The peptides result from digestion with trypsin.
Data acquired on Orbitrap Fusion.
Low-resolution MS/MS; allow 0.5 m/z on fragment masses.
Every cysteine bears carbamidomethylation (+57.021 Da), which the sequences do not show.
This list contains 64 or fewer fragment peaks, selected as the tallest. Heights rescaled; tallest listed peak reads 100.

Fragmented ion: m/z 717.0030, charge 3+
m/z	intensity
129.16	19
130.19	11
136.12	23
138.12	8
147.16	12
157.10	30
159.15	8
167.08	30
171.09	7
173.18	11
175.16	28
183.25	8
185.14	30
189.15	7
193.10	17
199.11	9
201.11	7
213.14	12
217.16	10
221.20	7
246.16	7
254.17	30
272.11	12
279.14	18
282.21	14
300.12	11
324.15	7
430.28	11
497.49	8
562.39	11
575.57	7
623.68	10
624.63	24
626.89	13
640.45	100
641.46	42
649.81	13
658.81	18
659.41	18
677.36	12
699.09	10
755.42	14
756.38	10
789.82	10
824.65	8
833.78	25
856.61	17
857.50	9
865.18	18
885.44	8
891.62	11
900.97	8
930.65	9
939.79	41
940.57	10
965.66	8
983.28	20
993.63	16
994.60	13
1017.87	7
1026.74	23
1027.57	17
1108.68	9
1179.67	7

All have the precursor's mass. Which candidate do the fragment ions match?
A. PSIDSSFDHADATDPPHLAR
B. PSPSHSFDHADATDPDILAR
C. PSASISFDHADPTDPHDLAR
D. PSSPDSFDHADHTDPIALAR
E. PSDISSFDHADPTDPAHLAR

Best fit: D

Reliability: very strong, 99%
Labelled peaks: 157.10: a2 or y1-H2O, 167.08: b2-H2O, 175.16: y1, 185.14: b2, 246.16: y2, 254.17: b3-H2O, 272.11: b3, 430.28: y4, 497.49: y9^2+, 626.89: y17^3+, 640.45: y6, 641.46: y6 M+1, 658.81: y12^2+, 755.42: y7 or b14^2+, 789.82: y14^2+, 833.78: y15^2+, 856.61: y8, 857.50: y8 M+1, 930.65: y17-H2O^2+, 939.79: y17^2+, 983.28: y18^2+, 993.63: y9, 994.60: y9 M+1, 1026.74: y19^2+, 1108.68: y10, 1179.67: y11